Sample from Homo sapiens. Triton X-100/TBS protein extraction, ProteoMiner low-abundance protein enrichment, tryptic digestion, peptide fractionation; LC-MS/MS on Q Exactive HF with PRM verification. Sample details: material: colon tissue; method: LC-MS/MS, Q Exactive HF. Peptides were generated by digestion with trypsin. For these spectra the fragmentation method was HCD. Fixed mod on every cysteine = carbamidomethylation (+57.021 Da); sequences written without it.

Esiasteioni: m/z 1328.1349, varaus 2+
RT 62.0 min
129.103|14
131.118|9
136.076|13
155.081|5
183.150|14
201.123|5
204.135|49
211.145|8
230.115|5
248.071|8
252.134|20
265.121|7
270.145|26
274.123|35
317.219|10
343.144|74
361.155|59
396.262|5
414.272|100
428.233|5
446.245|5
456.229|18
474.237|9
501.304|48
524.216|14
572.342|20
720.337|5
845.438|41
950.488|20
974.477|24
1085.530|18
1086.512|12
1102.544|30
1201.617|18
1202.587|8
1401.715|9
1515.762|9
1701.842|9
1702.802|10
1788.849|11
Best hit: ICSIYTQSGENSLVQEGSEASPIGK with an M+1 precursor, probability 0.90
Modified residues: only the fixed ones; Intensity explained: 86%; Cleavages seen: 16 of 24; Source protein: Ribosomal biogenesis protein LAS1L (LAS1L, Q9Y4W2); Precursor neutral mass: 2654.255 Da (M+1 peak); Order not shown by the fragments: I1-C2, Y5-Q7, G9-E10, S12-L13, G17-E19, G24-K25
Fragment annotation: [(129.103, "y1-H2O+"), (136.076, "immonium Y"), (183.150, "internal PI-CO"), (201.123, "internal SI"), (204.135, "y2+"), (211.145, "internal PI"), (230.115, "internal TQ"), (248.071, "internal CS"), (265.121, "internal YT"), (274.123, "b2+"), (317.219, "y3+"), (343.144, "b3-H2O+"), (361.155, "b3+"), (396.262, "y4-H2O+"), (414.272, "y4+"), (446.245, "a4+"), (456.229, "b4-H2O+"), (474.237, "b4+"), (501.304, "y5+"), (524.216, "internal CSIY"), (572.342, "y6+"), (720.337, "b6-H2O+"), (845.438, "y9+"), (974.477, "y10+"), (1085.530, "y11-NH3+"), (1102.544, "y11+"), (1201.617, "y12+"), (1401.715, "y14+"), (1515.762, "y15+"), (1701.842, "y17+"), (1788.849, "y18+")]